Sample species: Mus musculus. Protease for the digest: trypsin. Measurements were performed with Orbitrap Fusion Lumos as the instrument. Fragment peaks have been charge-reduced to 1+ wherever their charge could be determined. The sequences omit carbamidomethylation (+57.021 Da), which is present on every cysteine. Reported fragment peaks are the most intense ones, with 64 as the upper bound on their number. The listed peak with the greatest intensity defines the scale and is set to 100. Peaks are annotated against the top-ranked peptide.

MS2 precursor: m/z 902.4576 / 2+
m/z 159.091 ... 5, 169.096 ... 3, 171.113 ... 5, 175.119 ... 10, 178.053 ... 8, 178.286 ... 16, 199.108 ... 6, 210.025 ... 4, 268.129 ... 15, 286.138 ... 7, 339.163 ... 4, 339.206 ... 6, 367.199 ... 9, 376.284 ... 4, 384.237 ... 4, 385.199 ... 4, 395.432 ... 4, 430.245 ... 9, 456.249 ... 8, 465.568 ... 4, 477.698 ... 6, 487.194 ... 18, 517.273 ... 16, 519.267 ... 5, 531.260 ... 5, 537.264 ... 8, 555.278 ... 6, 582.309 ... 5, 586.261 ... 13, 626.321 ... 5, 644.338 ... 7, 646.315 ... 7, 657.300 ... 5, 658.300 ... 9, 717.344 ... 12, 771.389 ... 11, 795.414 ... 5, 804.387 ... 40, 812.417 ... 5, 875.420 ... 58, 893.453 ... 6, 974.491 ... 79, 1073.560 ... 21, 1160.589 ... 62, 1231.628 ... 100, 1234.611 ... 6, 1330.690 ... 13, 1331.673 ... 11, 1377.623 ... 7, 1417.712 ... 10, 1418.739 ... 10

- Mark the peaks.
  y13	1231.628
y10	974.491
y12	1160.589
y9	875.420
y8	804.387
y11	1073.560
y5	517.273
b3-H2O	268.129
y14	1330.690
y7	717.344
y15	1417.712
y1	175.119
y4	430.245
y6	646.315
b3	286.138
b6-H2O	555.278
parent-H2O 2+	893.453
internal TP	199.108
internal VA	171.113
b7-H2O	626.321
b9-H2O	812.417
internal PA	169.096

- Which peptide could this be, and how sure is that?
  STPTSVASVVASAESPASR - almost certain